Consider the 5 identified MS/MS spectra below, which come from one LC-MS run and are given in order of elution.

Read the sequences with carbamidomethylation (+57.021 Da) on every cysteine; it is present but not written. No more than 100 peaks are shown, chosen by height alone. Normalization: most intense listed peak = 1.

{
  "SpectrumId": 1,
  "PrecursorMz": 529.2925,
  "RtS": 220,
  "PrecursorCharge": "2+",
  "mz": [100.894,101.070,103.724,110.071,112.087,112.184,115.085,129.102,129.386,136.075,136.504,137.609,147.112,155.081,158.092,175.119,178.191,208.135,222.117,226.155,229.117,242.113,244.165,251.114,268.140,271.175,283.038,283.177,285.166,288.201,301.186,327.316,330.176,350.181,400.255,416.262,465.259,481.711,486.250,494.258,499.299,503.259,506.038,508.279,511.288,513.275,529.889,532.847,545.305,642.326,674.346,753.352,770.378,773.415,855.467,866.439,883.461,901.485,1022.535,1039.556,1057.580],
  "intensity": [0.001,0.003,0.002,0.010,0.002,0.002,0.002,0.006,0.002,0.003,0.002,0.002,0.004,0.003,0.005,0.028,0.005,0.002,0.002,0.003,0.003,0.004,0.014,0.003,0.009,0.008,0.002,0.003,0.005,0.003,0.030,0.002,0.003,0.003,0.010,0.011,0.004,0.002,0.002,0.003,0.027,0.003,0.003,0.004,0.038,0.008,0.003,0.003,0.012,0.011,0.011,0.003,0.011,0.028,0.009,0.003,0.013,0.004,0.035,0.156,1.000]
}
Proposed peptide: QRVEEQLR
Est. probability: 0.90
Runners-up: -
Formula: C43H76N16O15
Share of listed intensity explained: 74%
Bonds covered: 7 of 7
Annotated peaks:
a(1) 101.070
immonium R-NH3 112.087
y(1)-NH3 158.092
y(1) 175.119
b(2)-NH3 268.140
y(2)-NH3 271.175
b(2) 285.166
y(2) 288.201
y(3) 416.262
y(7)^2+ 465.259
b(4) 513.275
y(4) 545.305
b(5) 642.326
y(5) 674.346
b(6)-NH3 753.352
b(6) 770.378
y(6) 773.415
a(7) 855.467
b(7)-NH3 866.439
b(7) 883.461
p 1057.580

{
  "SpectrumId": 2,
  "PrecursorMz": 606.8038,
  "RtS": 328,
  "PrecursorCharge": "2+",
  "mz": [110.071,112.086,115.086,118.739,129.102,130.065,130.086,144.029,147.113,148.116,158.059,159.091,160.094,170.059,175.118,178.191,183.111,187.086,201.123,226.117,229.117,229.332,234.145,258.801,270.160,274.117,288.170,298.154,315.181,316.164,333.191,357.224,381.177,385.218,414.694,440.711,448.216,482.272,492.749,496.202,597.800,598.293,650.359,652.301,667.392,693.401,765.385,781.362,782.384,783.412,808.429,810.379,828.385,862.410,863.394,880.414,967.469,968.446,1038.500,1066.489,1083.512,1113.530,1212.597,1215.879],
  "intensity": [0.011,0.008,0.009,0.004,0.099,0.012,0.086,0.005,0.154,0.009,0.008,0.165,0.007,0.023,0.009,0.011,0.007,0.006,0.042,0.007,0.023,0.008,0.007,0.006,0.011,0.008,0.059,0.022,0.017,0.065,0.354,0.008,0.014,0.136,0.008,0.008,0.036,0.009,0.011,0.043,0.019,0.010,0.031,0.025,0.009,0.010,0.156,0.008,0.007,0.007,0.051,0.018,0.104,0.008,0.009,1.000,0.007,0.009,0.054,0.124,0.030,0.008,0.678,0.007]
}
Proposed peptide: VERPPADDWK
Est. probability: 0.99
Runners-up: -
Formula: C54H81N15O17
Share of listed intensity explained: 90%
Bonds covered: 8 of 9
Annotated peaks:
immonium R-NH3 112.086
y(1)-H2O 129.102
y(1)-NH3 130.086
y(1) 147.113
y(1) 13C 148.116
immonium W 159.091
immonium W 13C 160.094
a(2) 201.123
b(2) 229.117
y(2)-H2O 315.181
y(2)-NH3 316.164
y(2) 333.191
a(3) 357.224
internal-PPAD 381.177
b(3) 385.218
y(7)^2+ 414.694
b(8)^2+ 440.711
y(3) 448.216
b(4) 482.272
y(8)^2+ 492.749
internal-PPADD 496.202
p-H2O^2+ 597.800
p-NH3^2+ 598.293
b(6) 650.359
b(7) 765.385
y(7)-H2O 810.379
y(7) 828.385
b(8)-H2O 862.410
b(8)-NH3 863.394
b(8) 880.414
a(9) 1038.500
b(9) 1066.489
y(9) 1113.530
p 1212.597

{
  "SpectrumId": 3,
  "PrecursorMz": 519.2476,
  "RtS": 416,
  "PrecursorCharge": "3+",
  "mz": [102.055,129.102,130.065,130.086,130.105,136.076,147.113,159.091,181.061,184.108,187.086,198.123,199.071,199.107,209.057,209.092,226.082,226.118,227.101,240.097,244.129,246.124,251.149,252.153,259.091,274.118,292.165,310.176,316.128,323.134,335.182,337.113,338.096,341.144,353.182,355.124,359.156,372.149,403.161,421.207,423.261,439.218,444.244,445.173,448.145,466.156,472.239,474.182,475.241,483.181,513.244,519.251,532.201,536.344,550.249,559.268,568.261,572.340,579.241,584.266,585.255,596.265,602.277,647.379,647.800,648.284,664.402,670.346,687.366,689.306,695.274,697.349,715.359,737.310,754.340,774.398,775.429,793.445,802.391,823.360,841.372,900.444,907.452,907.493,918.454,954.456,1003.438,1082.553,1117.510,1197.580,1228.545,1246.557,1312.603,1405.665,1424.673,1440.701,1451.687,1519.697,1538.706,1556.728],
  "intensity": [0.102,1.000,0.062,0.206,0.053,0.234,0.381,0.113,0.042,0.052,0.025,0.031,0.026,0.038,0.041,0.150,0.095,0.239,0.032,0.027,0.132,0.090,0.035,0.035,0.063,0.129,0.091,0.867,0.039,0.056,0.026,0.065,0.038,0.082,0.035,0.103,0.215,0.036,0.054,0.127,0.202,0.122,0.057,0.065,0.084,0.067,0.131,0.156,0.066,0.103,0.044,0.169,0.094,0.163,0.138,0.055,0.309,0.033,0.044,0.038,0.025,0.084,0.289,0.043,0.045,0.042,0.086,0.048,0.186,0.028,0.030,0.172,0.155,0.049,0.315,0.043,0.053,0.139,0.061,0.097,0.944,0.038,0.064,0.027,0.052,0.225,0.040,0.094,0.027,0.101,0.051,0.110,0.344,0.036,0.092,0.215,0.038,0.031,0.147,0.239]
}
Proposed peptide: DKDDKISWEEYK
Est. probability: 0.99
Runners-up: -
Formula: C69H102N16O25
Share of listed intensity explained: 74%
Bonds covered: 11 of 11
Annotated peaks:
immonium E 102.055
y(1)-H2O 129.102
y(1)-NH3 130.086
y(1)-H2O 13C 130.105
immonium Y 136.076
y(1) 147.113
immonium W 159.091
b(2)-H2O 226.118
b(2)-NH3 227.101
b(2) 244.129
internal-SW-CO 246.124
internal-EE 259.091
internal-SW 274.118
y(2)-H2O 292.165
y(2) 310.176
internal-WE 316.128
b(3)-H2O 341.144
b(3) 359.156
internal-SWE 403.161
y(3)-H2O 421.207
y(3) 439.218
internal-DKIS 444.244
internal-WEE 445.173
internal-DDKI 472.239
b(4) 474.182
p-H2O^3+ 513.244
p^3+ 519.251
internal-SWEE 532.201
y(4)-H2O 550.249
y(4) 568.261
b(5)-H2O 584.266
b(5)-NH3 585.255
b(5) 602.277
y(10)-H2O^2+ 647.800
a(6) 687.366
b(6)-H2O 697.349
b(6) 715.359
y(5)-NH3 737.310
y(5) 754.340
a(7) 774.398
b(7) 802.391
y(6)-H2O 823.360
y(6) 841.372
y(7) 954.456
y(8) 1082.553
b(9) 1117.510
y(9) 1197.580
b(10)-H2O 1228.545
b(10) 1246.557
y(10) 1312.603
y(11) 1440.701
Looks chimeric with: ENEQLLYK [z=2] - y(3) 423.261, y(4) 536.344, y(5) 664.402, y(6) 793.445, y(7) 907.493

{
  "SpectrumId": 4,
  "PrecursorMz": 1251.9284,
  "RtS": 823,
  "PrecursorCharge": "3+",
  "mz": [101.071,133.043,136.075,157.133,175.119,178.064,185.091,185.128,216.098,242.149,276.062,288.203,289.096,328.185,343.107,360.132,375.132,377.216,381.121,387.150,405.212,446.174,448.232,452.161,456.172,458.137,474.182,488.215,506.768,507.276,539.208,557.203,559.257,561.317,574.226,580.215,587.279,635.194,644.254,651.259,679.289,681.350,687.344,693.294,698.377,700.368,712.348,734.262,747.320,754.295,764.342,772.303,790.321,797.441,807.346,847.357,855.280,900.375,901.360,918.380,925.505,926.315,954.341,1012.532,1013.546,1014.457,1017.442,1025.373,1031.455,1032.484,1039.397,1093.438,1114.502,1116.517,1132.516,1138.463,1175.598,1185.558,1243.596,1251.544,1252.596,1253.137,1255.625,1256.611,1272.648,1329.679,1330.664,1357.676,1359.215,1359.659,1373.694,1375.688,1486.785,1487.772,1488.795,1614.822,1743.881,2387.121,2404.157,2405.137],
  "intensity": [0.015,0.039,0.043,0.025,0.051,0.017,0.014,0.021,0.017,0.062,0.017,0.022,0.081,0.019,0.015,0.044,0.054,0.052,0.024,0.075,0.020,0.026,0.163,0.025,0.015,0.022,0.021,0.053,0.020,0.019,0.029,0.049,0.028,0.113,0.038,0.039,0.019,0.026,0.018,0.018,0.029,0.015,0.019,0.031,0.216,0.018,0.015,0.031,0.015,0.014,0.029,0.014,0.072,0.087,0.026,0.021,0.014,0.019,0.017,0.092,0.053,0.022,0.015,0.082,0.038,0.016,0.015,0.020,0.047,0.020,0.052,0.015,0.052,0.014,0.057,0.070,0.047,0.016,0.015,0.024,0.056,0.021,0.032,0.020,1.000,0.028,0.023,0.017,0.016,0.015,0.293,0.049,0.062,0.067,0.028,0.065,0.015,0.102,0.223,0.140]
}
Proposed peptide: LAGYCQACDVLVPSSDSTSQQLTPYSQVHICLR
Est. probability: 0.99
Runners-up: -
Formula: C159H253N45O54S3
Share of listed intensity explained: 69%
Bonds covered: 21 of 32
Annotated peaks:
immonium Q 101.071
immonium C(cam) 133.043
immonium Y 136.075
a(2) 157.133
y(1) 175.119
internal-PS 185.091
b(2) 185.128
internal-SQ 216.098
b(3) 242.149
internal-CD 276.062
y(2) 288.203
internal-CQ 289.096
internal-DVL 328.185
internal-CQA 360.132
internal-CDV 375.132
a(4) 377.216
internal-GYC 381.121
internal-PSSD 387.150
b(4) 405.212
y(3) 448.232
internal-YCQ 452.161
internal-PSSDS 474.182
internal-CDVL 488.215
y(8)^2+ 506.768
y(4) 561.317
y(5)-NH3 681.350
y(11)^2+ 687.344
b(6) 693.294
y(5) 698.377
b(7)-NH3 747.320
b(7) 764.342
y(6) 797.441
y(7) 925.505
y(8) 1012.532
b(9) 1039.397
b(10) 1138.463
y(9) 1175.598
y(22)-NH3^2+ 1243.596
y(10)-NH3 1255.625
y(10) 1272.648
y(11) 1373.694
y(12) 1486.785
y(13) 1614.822
y(21)-NH3 2387.121
y(21) 2404.157

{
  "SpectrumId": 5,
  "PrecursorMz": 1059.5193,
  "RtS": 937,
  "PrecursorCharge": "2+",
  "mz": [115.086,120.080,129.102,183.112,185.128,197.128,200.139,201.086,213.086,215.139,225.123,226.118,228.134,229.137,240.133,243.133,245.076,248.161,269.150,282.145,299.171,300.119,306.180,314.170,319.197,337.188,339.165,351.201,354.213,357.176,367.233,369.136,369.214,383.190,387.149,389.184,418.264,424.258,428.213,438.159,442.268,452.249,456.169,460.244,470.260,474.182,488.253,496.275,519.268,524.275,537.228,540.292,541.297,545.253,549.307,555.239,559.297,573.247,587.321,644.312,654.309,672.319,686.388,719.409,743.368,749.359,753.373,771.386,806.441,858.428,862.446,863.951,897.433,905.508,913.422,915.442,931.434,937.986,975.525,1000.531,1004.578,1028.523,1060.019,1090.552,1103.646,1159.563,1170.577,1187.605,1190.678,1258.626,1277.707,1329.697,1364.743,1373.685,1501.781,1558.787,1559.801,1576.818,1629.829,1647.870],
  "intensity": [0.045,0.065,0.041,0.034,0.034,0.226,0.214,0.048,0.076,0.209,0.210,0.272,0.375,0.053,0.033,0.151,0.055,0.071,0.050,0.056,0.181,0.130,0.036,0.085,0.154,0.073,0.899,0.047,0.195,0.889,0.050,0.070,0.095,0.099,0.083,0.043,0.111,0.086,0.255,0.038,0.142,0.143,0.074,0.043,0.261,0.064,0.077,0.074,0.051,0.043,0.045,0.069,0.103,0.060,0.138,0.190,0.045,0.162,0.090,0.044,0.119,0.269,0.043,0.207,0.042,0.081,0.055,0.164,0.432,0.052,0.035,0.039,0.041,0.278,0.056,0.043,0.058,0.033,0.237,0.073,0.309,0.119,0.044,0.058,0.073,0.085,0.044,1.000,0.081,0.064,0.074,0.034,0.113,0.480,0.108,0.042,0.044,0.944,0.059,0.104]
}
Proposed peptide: EDFPQKWPDLLTEMVNR
Est. probability: 0.99
Runners-up: -
Formula: C95H144N24O29S
Share of listed intensity explained: 18%
Bonds covered: 12 of 16
Annotated peaks:
immonium F 120.080
b(2) 245.076
y(4) 519.268
y(6) 749.359
y(7) 862.446
y(14)^2+ 863.951
b(7)-H2O 913.422
b(15)^2+ 915.442
b(7) 931.434
y(8) 975.525
y(9) 1090.552
y(10)-NH3 1170.577
y(10) 1187.605
y(11) 1373.685
y(12) 1501.781
y(13) 1629.829

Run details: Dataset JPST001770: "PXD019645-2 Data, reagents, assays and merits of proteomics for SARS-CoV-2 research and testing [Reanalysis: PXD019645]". The enzyme used for digestion was trypsin. Acquisition was done on Orbitrap Fusion Lumos.